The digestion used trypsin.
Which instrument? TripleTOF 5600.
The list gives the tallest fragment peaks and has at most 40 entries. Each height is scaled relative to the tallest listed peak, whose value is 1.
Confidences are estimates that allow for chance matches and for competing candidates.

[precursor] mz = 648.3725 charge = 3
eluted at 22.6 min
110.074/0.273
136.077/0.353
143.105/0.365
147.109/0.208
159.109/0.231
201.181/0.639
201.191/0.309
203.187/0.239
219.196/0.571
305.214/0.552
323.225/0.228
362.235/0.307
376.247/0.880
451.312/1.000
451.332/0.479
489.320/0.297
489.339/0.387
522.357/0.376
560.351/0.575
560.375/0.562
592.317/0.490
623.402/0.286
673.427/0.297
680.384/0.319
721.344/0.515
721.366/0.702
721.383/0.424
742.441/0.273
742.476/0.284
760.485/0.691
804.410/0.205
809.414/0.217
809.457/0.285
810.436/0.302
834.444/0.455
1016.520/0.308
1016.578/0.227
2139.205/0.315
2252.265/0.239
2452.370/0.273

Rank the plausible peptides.
(+304.21)-ALALSLGSSSETAK(+304.21) [99%]

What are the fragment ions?
- y1, 451.31
- y2, 522.36
- y3, 623.40
- y9(2+), 592.32
- b1, 376.25
- b2, 489.34
- b3, 560.38
- b5, 760.49
- b5-18, 742.48
- cleaved tag, 305.21

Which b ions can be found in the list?
b1, b2, b3 and b5.